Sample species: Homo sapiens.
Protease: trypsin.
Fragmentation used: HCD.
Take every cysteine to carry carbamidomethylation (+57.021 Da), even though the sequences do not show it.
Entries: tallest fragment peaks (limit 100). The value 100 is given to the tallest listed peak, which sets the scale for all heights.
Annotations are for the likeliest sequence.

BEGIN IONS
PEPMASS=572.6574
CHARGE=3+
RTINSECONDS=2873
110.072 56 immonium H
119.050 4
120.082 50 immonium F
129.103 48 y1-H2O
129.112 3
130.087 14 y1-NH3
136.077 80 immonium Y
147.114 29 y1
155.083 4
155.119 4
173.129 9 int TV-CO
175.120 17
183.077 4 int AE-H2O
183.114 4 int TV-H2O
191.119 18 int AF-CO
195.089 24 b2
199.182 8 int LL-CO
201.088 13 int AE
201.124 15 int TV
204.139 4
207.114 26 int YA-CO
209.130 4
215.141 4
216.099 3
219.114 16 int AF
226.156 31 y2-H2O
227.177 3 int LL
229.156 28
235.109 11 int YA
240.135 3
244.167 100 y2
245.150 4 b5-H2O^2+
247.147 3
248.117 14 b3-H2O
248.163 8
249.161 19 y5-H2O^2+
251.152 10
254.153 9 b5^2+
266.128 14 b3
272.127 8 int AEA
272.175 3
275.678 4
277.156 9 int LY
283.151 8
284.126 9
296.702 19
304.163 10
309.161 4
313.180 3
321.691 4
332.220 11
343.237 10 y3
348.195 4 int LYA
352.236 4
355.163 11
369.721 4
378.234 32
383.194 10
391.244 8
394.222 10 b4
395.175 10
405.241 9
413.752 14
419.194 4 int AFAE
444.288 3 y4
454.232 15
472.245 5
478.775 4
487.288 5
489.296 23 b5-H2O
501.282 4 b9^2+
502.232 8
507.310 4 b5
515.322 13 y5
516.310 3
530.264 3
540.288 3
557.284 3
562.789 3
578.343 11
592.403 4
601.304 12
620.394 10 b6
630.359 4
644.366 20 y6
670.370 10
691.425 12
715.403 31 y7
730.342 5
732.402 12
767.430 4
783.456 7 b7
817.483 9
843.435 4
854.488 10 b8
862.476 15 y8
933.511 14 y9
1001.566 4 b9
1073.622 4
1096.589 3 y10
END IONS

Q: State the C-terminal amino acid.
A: Lysine [K].

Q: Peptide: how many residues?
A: 16 residues.

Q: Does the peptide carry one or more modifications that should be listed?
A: None to report.

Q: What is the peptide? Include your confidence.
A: {"HGAKLLYAFAEATVPK": "almost certain, 99%"}

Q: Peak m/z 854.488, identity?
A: What appears at m/z 854.488 is b8, namely the first 8 residues (HGAKLLYA), charge 1+.

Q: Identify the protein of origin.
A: Propionyl-CoA carboxylase beta chain, mitochondrial (PCCB, P05166), residues 411 to 426.

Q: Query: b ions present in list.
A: b2, b3, b4, b5, b6, b7, b8 and b9.